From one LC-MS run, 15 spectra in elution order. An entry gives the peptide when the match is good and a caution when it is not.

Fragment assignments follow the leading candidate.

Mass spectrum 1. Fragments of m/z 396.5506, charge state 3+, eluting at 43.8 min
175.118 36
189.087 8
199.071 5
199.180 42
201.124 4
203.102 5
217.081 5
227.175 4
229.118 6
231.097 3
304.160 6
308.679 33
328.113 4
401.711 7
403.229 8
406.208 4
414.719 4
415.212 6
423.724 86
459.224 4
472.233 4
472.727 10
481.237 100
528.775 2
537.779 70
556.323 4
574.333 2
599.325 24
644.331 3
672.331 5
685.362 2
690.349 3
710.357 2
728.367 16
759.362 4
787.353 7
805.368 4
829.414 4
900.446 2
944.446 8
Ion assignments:
175.118  y1
189.087  int. DT-CO
199.071  int. DT-H2O
199.180  a2
201.124  int. ID-CO
203.102  int. TE-CO
217.081  int. DT
227.175  b2
229.118  int. ID
231.097  int. TE
304.160  y2
308.679  y5 2+
403.229  y3
414.719  y7-H2O 2+
415.212  y7-NH3 2+
423.724  y7 2+
472.233  y8-H2O 2+
472.727  y8-NH3 2+
481.237  y8 2+
528.775  y9-H2O 2+
537.779  y9 2+
599.325  y5-NH3
728.367  y6-NH3
829.414  y7-NH3
944.446  y8-NH3
What it could be:
- IIDTEGRVER (prob. 99%)
Mods: none
Share of listed intensity explained: 90%
Stretches of unproven order: T4-E5, G6-R7

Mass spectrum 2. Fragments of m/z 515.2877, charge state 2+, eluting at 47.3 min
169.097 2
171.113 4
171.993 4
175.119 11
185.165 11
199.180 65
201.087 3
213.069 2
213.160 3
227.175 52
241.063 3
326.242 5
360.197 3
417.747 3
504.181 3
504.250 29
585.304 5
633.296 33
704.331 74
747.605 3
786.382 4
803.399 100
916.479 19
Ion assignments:
171.113  int. VA
175.119  y1
185.165  int. LV-CO
199.180  a2
201.087  int. AE
213.160  int. LV
227.175  b2
326.242  b3
504.250  y4
633.296  y5
704.331  y6
786.382  y7-NH3
803.399  y7
916.479  y8
What it could be:
- ILVAESQNR (prob. 99%)
Mods: none
Share of listed intensity explained: 93%
Stretches of unproven order: S6-N8

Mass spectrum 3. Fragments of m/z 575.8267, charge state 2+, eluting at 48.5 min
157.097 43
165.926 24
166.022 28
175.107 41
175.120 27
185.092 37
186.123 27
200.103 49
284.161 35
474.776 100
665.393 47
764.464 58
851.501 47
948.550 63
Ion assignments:
175.107  a2
185.092  b2-H2O
186.123  int. GK
284.161  int. PSV
474.776  y9 2+
665.393  y6
764.464  y7
851.501  y8
948.550  y9
What it could be:
- TTPSVVAYGKK (prob. 90%)
Mods: none
Share of listed intensity explained: 73%
Stretches of unproven order: V6-K11

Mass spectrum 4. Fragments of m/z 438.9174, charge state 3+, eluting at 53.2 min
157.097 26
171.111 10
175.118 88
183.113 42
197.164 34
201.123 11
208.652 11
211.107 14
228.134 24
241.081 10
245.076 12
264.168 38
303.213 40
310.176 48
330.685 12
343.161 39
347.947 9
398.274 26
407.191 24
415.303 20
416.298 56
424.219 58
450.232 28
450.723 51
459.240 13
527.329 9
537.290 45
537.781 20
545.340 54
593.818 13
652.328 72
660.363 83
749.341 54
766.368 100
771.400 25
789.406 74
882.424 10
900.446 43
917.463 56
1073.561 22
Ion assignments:
157.097  int. GV
171.111  int. LG
175.118  y1
208.652  y3 2+
228.134  int. VQ
245.076  int. ED
264.168  y4-H2O 2+
303.213  y2
330.685  y5 2+
398.274  b4
416.298  y3
450.232  b8 2+
450.723  y7-NH3 2+
459.240  y7 2+
527.329  y4-H2O
537.290  y9 2+
545.340  y4
593.818  y10 2+
660.363  y5
771.400  y6-H2O
789.406  y6
882.424  b8-NH3
900.446  y7-NH3
917.463  y7
1073.561  y9
What it could be:
- KLGVQEDELKR (prob. 99%)
Mods: none
Share of listed intensity explained: 61%
Stretches of unproven order: G3-V4

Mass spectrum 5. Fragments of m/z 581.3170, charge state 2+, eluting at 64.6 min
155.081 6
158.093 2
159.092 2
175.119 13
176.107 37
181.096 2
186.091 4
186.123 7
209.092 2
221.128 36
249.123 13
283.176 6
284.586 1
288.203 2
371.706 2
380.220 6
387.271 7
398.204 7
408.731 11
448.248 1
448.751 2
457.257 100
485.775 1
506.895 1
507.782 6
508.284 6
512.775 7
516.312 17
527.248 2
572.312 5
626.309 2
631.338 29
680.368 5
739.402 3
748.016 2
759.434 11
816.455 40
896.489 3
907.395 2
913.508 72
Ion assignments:
155.081  int. PG
158.093  y1-NH3
175.119  y1
186.123  int. GK
221.128  a2
249.123  b2
283.176  int. PGK
288.203  y2
371.706  y6-NH3 2+
380.220  y6 2+
387.271  y3
398.204  int. PGKD
408.731  y7 2+
448.248  y8-H2O 2+
457.257  y8 2+
507.782  y9 2+
508.284  y9 2+ iso1
516.312  y4
527.248  int. PGKDE
572.312  precursor-H2O 2+
626.309  int. PGKDEV
631.338  y5
759.434  y6
816.455  y7
896.489  y8-NH3
913.508  y8
What it could be:
- FTPGKDEVIR (prob. 99%)
Mods: none
Share of listed intensity explained: 85%
Stretches of unproven order: none

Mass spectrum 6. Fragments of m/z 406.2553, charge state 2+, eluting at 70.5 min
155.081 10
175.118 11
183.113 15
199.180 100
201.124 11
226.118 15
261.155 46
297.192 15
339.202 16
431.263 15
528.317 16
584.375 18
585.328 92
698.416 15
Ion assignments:
155.081  int. GP
199.180  a2
261.155  y2
431.263  y4
528.317  y5
585.328  y6
698.416  y7
What it could be:
- ILGPGLNK (prob. 45%)
- LLGPGLNK (prob. 45%)
I/L variants: identical fragment masses.

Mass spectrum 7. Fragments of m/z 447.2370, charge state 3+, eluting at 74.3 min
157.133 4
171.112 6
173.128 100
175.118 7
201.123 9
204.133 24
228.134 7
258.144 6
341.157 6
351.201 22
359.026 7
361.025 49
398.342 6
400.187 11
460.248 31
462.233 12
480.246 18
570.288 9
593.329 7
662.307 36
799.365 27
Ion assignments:
171.112  int. IG
173.128  a2
175.118  y1
201.123  b2
228.134  int. GLG
258.144  b3
400.187  y7 2+
460.248  y4
570.288  y11 2+
662.307  y6
799.365  y7
What it could be:
- SIGLGIHSDSPTR (prob. 99%)
Mods: none
Share of listed intensity explained: 62%
Stretches of unproven order: S1-I2, L4-I6, S8-D9, S10-T12

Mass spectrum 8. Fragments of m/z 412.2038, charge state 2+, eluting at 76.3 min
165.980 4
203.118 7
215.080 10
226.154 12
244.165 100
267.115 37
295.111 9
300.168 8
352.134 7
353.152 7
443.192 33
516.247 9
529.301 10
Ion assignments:
226.154  y2-H2O
244.165  y2
267.115  a2
295.111  b2
352.134  b3
516.247  b5-CH4SO
529.301  y5
What it could be:
- M[Oxidation]FGIDPK (prob. 90%)
Mods: oxidation on M1
Share of listed intensity explained: 72%
Stretches of unproven order: M1-F2, I4-D5, P6-K7

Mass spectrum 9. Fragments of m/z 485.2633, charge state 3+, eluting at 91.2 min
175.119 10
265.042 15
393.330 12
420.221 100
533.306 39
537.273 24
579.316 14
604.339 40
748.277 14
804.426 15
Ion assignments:
175.119  y1
420.221  y4
533.306  y5
537.273  b5
604.339  y6
804.426  y8
What it could be:
- LSHQAIAEAIGSTR (prob. 90%)
Mods: none
Share of listed intensity explained: 81%
Stretches of unproven order: L1-A5, A7-E8, G11-T13

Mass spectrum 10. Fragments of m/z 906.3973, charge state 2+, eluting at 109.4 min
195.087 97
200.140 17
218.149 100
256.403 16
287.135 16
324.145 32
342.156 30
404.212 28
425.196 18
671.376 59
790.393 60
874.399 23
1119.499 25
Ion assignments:
195.087  b2
200.140  y2-H2O
218.149  y2
324.145  b3-H2O
342.156  b3
404.212  y4
425.196  b4-H2O
790.393  y8
874.399  precursor-CH4SO 2+
1119.499  y11-CH4SO
What it could be:
- HGFTSVM[Oxidation]MDGSLEADAK (prob. 55%)
- HGFTSVMM[Oxidation]DGSLEADAK (prob. 30%)
Localization is not certain.

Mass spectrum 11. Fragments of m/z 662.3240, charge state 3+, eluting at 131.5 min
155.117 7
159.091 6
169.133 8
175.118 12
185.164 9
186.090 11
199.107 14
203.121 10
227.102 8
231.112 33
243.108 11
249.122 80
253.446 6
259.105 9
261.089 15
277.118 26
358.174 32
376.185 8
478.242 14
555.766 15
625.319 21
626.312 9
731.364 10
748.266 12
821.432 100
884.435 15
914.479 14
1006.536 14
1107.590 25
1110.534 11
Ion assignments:
175.118  y1
231.112  y4-NH3 2+
243.108  int. NQ
249.122  a2
259.105  b2-H2O
261.089  int. ME
277.118  b2
358.174  b3-H2O
376.185  b3
478.242  y4
625.319  y5
731.364  y13-NH3 2+
821.432  y7
1006.536  y9
1107.590  y10
What it could be:
- EFVMENQTGKPVFTAMR (prob. 99%)
Mods: none
Share of listed intensity explained: 73%
Stretches of unproven order: E1-F2, M4-Q7, G9-K10, P11-V12, T14-M16

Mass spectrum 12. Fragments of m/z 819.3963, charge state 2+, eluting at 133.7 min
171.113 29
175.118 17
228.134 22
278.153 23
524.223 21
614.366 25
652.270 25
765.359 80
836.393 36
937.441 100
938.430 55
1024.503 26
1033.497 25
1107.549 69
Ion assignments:
171.113  b2
228.134  b3
278.153  y2
524.223  y4
652.270  y5
765.359  y6
836.393  y7
937.441  y8
1033.497  y9-NH3
1107.549  y10
What it could be:
- VAGTDSGITALQMDMK (prob. 99%)
Mods: none
Share of listed intensity explained: 78%
Stretches of unproven order: V1-A2, T4-S6, G7-I8, M13-D14, M15-K16

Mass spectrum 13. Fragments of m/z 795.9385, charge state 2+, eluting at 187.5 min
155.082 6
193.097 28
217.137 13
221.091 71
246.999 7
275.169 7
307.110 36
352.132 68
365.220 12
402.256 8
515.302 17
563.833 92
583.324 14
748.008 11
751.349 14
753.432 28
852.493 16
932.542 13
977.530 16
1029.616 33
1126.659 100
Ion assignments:
155.082  int. PG
193.097  a2
221.091  b2
275.169  y3
352.132  b3
365.220  int. IPPG
515.302  y11 2+
563.833  y12 2+
583.324  int. PPGLAF
932.542  y10
1029.616  y11
1126.659  y12
What it could be:
- GYMIPPGLAFVAVGAK (prob. 90%)
Mods: none
Share of listed intensity explained: 76%
Stretches of unproven order: G1-Y2, G7-V13, G14-K16

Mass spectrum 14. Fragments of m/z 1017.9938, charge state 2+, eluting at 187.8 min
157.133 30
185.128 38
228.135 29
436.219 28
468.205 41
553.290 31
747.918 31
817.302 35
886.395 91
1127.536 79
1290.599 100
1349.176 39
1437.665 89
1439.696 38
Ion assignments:
157.133  a2
185.128  b2
228.135  int. NL
436.219  y4
468.205  b5-NH3
886.395  y8
1127.536  y10
1290.599  y11
1437.665  y12
What it could be:
- ALADNLFYLQGTYESMAK (prob. 90%)
Mods: none
Share of listed intensity explained: 75%
Stretches of unproven order: A1-L2, A3-L6, L9-Q10, G11-E14, S15-K18

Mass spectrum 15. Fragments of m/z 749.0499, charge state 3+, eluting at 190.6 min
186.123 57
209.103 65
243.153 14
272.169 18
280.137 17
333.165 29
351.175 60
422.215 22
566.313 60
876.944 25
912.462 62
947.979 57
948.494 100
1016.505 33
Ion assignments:
186.123  a2
209.103  int. HA
272.169  y2
280.137  int. HAA
333.165  b3-H2O
351.175  b3
422.215  b4
566.313  y9 2+
876.944  y14 2+
912.462  y15 2+
947.979  y16 2+
1016.505  y17 2+
What it could be:
- NVHAAYTLEDFVQSLERPR (prob. 90%)
Mods: none
Share of listed intensity explained: 82%
Stretches of unproven order: N1-V2, Y6-D10, F11-R17, P18-R19

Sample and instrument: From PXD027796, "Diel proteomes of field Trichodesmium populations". Conditions of this sample: organism: Trichodesmium; material: colonies of mixed morphology; setting: open ocean surface, subtropical Atlantic; extract: SDS protein extract, tryptic digest. The proteins were cleaved with trypsin. MS instrument: Q Exactive HF.